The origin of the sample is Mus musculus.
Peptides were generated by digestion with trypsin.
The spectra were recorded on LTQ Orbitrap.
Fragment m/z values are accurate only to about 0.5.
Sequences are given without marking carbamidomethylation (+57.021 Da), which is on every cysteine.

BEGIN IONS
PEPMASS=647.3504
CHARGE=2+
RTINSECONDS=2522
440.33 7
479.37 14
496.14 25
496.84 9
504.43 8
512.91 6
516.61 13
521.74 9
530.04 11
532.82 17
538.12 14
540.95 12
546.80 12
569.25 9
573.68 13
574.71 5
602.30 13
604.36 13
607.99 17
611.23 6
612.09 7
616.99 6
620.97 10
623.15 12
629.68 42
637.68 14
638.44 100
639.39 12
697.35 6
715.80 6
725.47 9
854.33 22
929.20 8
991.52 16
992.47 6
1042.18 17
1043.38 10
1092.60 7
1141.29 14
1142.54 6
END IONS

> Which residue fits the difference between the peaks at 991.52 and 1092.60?
The spacing comes out at 101.08. That corresponds to threonine (T), residue mass 101.05.

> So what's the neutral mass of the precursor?
1292.686 Da, found by subtracting 1.00728 from the m/z and multiplying the difference by 2.

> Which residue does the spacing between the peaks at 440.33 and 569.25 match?
The residue matching the gap of 128.92 is glutamate (E), residue mass 129.04.

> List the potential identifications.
{"SNTHEFVNLVK(+6.02)": "99%"}

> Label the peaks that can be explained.
440.33 is b4; 479.37 is y4; 496.14 is y8++; 521.74 is b9++; 546.80 is y9++; 569.25 is b5; 638.44 is parent-H2O++; 725.47 is y6; 854.33 is y7; 929.20 is b8; 991.52 is y8; 992.47 is y8 13C; 1092.60 is y9; 1141.29 is b10

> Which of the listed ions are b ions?
b4, b5, b8, b9 and b10.